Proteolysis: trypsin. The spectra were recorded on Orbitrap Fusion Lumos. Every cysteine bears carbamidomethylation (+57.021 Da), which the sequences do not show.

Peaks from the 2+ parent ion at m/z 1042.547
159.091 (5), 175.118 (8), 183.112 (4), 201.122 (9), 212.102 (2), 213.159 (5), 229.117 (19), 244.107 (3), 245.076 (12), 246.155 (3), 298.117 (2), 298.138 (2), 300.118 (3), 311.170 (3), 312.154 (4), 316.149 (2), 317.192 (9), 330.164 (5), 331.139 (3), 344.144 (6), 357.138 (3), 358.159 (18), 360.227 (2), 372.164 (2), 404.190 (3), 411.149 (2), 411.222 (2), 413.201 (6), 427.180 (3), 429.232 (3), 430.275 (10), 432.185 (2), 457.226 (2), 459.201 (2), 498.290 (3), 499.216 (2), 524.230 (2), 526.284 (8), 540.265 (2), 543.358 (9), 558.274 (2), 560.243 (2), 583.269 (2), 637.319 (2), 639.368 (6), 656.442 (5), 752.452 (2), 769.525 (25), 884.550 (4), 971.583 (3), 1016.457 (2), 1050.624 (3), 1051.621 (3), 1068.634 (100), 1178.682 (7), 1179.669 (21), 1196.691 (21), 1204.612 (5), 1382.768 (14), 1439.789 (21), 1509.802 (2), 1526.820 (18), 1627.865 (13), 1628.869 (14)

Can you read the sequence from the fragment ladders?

The precursor is at m/z 1042.547, its charge is 2+, and its neutral mass is 2083.079 Da.

Series: y; read from: C-terminus; start: water plus a proton (19.018):
y1 175.118: +156.100 = R
y2 246.155: +71.037 = A
y3 317.192: +71.037 = A
y4 430.275: +113.083 = L/I
y5 543.358: +113.083 = L/I
y6 656.442: +113.084 = L/I
y7 769.525: +113.083 = L/I
y8 884.550: +115.025 = D
y9 971.583: +87.033 = S
y10 1068.634: +97.051 = P
y11 1196.691: +128.057 = Q
y12 1382.768: +186.077 = W
y13 1439.789: +57.021 = G
y14 1526.820: +87.031 = S
y15 1627.865: +101.045 = T
Step from the last y ion to MH+: 456.22 = a stretch that the mass alone does not identify

Reading the b ions from the N-terminus, with a proton (1.007) as the start:
b2 229.117: +228.110 = a gap consistent with D + L/I, or E + V, or M + P
b3 358.159: +129.042 = E
b4 457.226: +99.067 = V
b5 558.274: +101.048 = T
b(n) 1016.457: +458.183 = a stretch that the mass alone does not identify

The steps fix [gap 228.110]EVTSGWQPSDLLLLAAR, where a mass stands for residues that they leave open. L stands for leucine or isoleucine, which have the same mass.

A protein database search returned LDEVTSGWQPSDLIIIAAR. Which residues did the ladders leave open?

228.110 Da is LD, whose residues add up to 228.111.
Its calculated mass is 2083.095 Da, and the precursor gives 2083.079.

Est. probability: 99%
Marked peaks: imm W (159.091), y1 (175.118), a2 (201.122), b2 (229.117), internal GW (244.107), internal DE (245.076), y2 (246.155), internal SDL-H2O (298.138), internal PSD (300.118), internal SDL (316.149), y3 (317.192), a3 (330.164), internal SGW (331.139), internal DEV (344.144), b3 (358.159), internal GWQ (372.164), internal PSDL (413.201), a4 (429.232), y4 (430.275), internal TSGW (432.185), b4 (457.226), internal PSDLI (526.284), b5-H2O (540.265), y5 (543.358), b5 (558.274), internal PSDLII (639.368), y6 (656.442), y7 (769.525), y8 (884.550), y9 (971.583), b9 (1016.457), y10-H2O (1050.624), y10-H2O iso1 (1051.621), y10 (1068.634), y11-H2O (1178.682), y11-NH3 (1179.669), y11 (1196.691), y12 (1382.768), y13 (1439.789), y14-NH3 (1509.802), y14 (1526.820), y15 (1627.865), y15 iso1 (1628.869)